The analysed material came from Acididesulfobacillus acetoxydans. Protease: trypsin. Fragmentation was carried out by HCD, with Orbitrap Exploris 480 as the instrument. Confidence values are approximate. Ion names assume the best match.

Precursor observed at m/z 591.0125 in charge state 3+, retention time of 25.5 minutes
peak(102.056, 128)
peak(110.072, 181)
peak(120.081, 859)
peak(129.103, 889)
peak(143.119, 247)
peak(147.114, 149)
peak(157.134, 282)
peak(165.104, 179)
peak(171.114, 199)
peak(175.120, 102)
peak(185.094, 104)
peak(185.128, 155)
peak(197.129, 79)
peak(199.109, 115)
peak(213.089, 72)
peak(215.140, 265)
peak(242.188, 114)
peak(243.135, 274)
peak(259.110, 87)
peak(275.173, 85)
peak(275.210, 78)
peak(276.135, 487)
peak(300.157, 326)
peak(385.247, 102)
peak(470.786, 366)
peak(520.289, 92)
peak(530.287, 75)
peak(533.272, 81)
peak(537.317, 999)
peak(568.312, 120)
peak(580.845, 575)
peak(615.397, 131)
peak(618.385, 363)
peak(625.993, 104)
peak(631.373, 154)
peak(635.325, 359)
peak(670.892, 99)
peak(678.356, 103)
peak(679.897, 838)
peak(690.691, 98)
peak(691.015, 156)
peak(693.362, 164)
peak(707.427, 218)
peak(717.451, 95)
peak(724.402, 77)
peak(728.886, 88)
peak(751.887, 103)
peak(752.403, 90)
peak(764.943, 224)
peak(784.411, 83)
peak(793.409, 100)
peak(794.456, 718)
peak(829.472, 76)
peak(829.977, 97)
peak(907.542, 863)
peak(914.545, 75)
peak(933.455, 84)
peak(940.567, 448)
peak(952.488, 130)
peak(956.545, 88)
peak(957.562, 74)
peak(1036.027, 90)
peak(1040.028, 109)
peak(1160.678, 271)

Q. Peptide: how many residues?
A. 16 residues in total.

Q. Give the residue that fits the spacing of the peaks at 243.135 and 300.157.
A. The spacing of 57.022 matches glycine (G), whose residue mass is 57.021.

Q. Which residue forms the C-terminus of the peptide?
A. That is lysine (K).

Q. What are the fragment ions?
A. 102.056 = E immonium; 129.103 = y1-H2O; 147.114 = y1; 215.140 = a2; 243.135 = b2; 275.173 = y3; 300.157 = b3; 580.845 = y10 2+; 631.373 = y11 2+; 670.892 = y12-H2O 2+; 679.897 = y12 2+; 764.943 = y14 2+; 829.472 = y15 2+; 829.977 = y15 2+ iso1; 1160.678 = y10

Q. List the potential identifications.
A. {"IEGIPTPYLDRLKGAK": 0.99}
Probably co-isolated: FQLSGIPPAPR (2+, m/z 591.84): 175.120 = y1; 276.135 = b2; 533.272 = b5; 537.317 = y5; 707.427 = y7; 794.456 = y8; 907.542 = y9